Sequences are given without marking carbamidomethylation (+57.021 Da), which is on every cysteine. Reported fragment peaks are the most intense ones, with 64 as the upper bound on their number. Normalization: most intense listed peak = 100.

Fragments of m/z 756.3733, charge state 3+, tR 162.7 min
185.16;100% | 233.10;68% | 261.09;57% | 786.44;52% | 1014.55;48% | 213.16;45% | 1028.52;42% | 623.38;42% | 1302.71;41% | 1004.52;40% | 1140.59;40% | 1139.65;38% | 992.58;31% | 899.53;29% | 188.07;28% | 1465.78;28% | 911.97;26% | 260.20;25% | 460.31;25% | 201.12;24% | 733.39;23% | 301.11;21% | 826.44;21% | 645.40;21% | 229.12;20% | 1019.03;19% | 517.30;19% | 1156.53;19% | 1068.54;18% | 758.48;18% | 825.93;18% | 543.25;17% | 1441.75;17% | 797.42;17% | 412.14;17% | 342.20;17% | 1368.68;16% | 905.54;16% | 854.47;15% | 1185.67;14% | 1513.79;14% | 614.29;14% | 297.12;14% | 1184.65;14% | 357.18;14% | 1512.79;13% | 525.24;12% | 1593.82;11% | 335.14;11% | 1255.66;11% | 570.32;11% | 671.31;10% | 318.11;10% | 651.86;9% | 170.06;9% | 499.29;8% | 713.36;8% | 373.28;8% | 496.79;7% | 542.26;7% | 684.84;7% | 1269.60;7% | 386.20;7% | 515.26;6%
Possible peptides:
  MEGQDLQYYFSFLKEQLK: 99%
Modifications: none
Molecular formula: C105H155N23O31S
Calculated mass: 2266.0980 Da
Backbone bonds with an ion: 13 of 17
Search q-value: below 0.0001
From protein: Probable V-type proton ATPase subunit H 2 (vha-15, Q22494)
Location: 160-177
Taxon: Caenorhabditis elegans
Precursor neutral mass: 2266.098 Da
Order not shown by the fragments: Q4-L6, E15-Q16, L17-K18
Ions assigned:
a2 233.10
b2 261.09
y10 1302.71
y9 1139.65
y8 992.58
y11 1465.78
y2 260.20
y11++ 733.39
y5 645.40
y4 517.30
y17++ 1068.54
y6 758.48
y12++ 797.42
y7 905.54
internal QDL 357.18
y12 1593.82
y9++ 570.32
b3 318.11
y10++ 651.86
y4-H2O 499.29
y8++ 496.79
internal KEQ 386.20

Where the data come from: Material from Caenorhabditis elegans was analysed. enzyme=trypsin. Instrument: Q Exactive.